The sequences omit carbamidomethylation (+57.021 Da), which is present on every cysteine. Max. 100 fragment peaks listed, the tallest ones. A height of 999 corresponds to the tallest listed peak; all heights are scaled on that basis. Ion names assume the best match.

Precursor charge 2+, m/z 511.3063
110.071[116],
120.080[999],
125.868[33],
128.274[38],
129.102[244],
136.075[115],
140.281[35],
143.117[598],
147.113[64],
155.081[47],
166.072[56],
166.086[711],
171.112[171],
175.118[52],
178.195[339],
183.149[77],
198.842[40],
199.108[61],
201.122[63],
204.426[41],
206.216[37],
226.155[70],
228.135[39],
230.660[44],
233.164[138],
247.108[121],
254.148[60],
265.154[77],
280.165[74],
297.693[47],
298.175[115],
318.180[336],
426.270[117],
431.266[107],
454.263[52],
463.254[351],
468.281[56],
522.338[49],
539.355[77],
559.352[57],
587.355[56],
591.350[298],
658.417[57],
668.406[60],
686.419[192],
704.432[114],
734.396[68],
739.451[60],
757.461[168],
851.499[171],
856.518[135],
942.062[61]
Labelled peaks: 120.08 = Imm-F, 143.12 = a(2), 166.09 = y(1), 171.11 = b(2), 199.11 = internal-PT, 201.12 = internal-TV, 226.16 = internal-KP, 265.15 = y(2), 280.17 = internal-PTV-H2O, 298.18 = internal-PTV, 318.18 = b(3), 426.27 = internal-KPTV, 431.27 = b(4), 463.25 = y(4), 591.35 = y(5), 686.42 = y(6)-H2O, 704.43 = y(6), 739.45 = b(7)-H2O, 757.46 = b(7), 851.50 = y(7), 856.52 = b(8)
Match: GLFIKPTVF
Match confidence: almost certain
Formula: C52H80N10O11 | Share of listed intensity explained: 68% | Backbone bonds with an ion: 6 of 8 | Source protein: Retinaldehyde dehydrogenase 3 (ALDH1A3, P47895) | Position in protein: 390-398 | Taxon: Homo sapiens | Measured neutral mass: 1020.598 Da | Order taken from the database: G1-L2, P6-T7

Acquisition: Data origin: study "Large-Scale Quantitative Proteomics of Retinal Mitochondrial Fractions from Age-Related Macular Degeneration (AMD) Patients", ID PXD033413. The biological source of the sample is Homo sapiens. Conditions of this sample: material: retinal pigment epithelium, organelle-enriched fraction; clinical group: early AMD (Minnesota Grading System stage 2). Digestion: trypsin. Data acquired on Orbitrap Fusion Lumos.